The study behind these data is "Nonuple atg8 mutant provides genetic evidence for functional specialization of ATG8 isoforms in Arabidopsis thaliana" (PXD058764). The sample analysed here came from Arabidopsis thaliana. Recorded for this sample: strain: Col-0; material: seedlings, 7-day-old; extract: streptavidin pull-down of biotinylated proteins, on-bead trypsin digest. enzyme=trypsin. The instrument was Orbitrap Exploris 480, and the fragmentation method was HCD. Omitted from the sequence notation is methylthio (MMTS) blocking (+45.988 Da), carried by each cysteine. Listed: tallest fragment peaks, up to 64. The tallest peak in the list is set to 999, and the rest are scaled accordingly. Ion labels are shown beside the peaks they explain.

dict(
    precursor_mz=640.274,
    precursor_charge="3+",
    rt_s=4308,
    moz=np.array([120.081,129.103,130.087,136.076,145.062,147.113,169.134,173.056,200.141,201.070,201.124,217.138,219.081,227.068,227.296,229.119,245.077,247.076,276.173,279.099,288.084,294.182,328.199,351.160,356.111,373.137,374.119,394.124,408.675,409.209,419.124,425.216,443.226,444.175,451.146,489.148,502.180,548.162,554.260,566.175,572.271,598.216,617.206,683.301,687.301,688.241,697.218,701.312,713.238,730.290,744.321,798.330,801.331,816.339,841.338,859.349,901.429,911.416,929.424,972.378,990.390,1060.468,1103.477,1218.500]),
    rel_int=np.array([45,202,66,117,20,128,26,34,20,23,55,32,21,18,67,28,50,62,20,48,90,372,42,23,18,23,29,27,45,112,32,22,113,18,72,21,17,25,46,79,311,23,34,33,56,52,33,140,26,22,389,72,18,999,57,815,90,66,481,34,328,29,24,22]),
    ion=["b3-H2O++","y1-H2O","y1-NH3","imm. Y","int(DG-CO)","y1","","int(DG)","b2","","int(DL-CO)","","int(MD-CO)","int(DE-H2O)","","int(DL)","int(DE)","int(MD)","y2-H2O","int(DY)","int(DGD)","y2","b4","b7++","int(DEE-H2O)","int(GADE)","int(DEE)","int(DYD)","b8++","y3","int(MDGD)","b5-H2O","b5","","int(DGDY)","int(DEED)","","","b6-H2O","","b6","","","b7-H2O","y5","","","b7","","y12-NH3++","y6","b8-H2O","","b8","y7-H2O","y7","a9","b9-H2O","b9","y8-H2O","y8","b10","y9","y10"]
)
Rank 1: KAGADEEDLMDGDYDFK (99%)
PTMs: none
Formula: C81H119N19O33S
Calculated mass: 1917.7938 Da
Intensity explained: 93%
Bond coverage: 13 of 16
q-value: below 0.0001
Precursor neutral mass: 1917.800 Da
Stretches of unproven order: K1-A2, G3-A4, D13-Y14